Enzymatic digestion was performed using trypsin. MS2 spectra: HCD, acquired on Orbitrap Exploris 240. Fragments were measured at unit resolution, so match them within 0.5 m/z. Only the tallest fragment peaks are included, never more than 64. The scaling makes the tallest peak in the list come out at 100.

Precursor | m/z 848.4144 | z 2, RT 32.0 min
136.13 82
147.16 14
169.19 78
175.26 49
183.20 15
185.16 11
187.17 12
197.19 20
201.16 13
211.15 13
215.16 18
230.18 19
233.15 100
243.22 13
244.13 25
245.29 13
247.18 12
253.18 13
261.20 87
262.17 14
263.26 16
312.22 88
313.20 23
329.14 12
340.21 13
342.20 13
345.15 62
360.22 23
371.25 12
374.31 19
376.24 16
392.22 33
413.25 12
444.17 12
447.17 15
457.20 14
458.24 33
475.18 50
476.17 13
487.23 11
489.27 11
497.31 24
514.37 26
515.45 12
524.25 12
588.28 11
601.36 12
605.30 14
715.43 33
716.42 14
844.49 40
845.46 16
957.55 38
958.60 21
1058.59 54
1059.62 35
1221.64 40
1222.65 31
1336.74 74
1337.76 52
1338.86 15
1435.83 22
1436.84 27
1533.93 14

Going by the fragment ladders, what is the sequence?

Precursor m/z = 848.4144, charge = 2+, neutral mass = 1694.814 Da.

y ladder, read from the C-terminal end, beginning with water plus a proton (19.018):
y1 175.26: +156.24 = R
y 514.37: +339.11 = a gap that this step does not resolve
y 601.36: +86.99 = S
y 715.43: +114.07 = N
y 844.49: +129.06 = E
y 957.55: +113.06 = L/I
y 1058.59: +101.04 = T
y 1221.64: +163.05 = Y
y 1336.74: +115.10 = D
y 1435.83: +99.09 = V
Spacing between the final y ion and MH+: 259.99 = tentatively E + M, or F + L/I, or L/I + M(+15.99), or P + Y, order unknown

Take a proton (1.007) as the start and read the b series from the N-terminus:
b2 261.20: +260.19 = tentatively E + M, or F + L/I, or L/I + M(+15.99), or P + Y, order unknown
b3 360.22: +99.02 = V
b4 475.18: +114.96 = D

These steps get as far as <gap 260.19>VDYTLENS<gap 339.11>R, leaving the gaps open. Mass does not tell L from I, so L stands for either.

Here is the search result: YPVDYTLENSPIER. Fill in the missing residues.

260.19 = YP (calculated 260.116)
339.11 = PIE (calculated 339.179)
The peptide's calculated mass is 1694.815 Da.

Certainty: 99%
Matched peaks:
* 175.26 = y1
* 233.15 = a2
* 243.22 = b2-H2O
* 244.13 = b2-NH3
* 261.20 = b2
* 342.20 = b3-H2O
* 360.22 = b3
* 457.20 = b4-H2O
* 475.18 = b4
* 476.17 = b4 isotope
* 497.31 = y4-NH3
* 514.37 = y4
* 515.45 = y4 isotope
* 601.36 = y5
* 715.43 = y6
* 716.42 = y6 isotope
* 844.49 = y7
* 845.46 = y7 isotope
* 957.55 = y8
* 958.60 = y8 isotope
* 1058.59 = y9
* 1059.62 = y9 isotope
* 1221.64 = y10
* 1222.65 = y10 isotope
* 1336.74 = y11
* 1337.76 = y11 isotope
* 1435.83 = y12